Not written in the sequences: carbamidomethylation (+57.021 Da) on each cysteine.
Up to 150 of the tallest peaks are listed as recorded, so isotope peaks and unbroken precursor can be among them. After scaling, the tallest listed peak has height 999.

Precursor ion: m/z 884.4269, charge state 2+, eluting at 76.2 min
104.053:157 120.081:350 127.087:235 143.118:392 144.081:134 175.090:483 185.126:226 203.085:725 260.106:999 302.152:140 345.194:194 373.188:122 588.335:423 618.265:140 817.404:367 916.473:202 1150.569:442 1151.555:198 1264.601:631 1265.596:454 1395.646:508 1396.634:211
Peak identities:
y1 +R(+10.01)	185.126
y7	916.473
y9 +SF	1150.569
y10 +N	1264.601
y11 +M	1395.646
b2 +AM	203.085
b3 +G	260.106
b4 +I	373.188
b6 +MN	618.265
a2	175.090
a4	345.194
internal-MGI	302.152
Imm-M	104.053
Imm-F	120.081
y10 13C	1265.596
Candidates:
1. AMGIMNSFLNDIFER(+10.01) (prob. 0.99)
PTMs: a heavy SILAC label on R15; Monoisotopic mass: 1766.8359 Da; Precursor error: +1.9 ppm; Intensity explained: 75%; Cleavages seen: 7 of 14; Residues the ladder does not order: A1-M2, S7-F8, L9-E14

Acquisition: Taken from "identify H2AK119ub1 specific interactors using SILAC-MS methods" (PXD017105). The sample originates from Homo sapiens. Experimental condition: strain: HEK293T; material: nuclear extract pull-down; extract: mononucleosome pull-down, in-gel digest; bait: H2AK119ub1 mononucleosome and unmodified H2A mononucleosome mixed. Proteins were cut into peptides with trypsin. Instrument and fragmentation method: Q Exactive, HCD.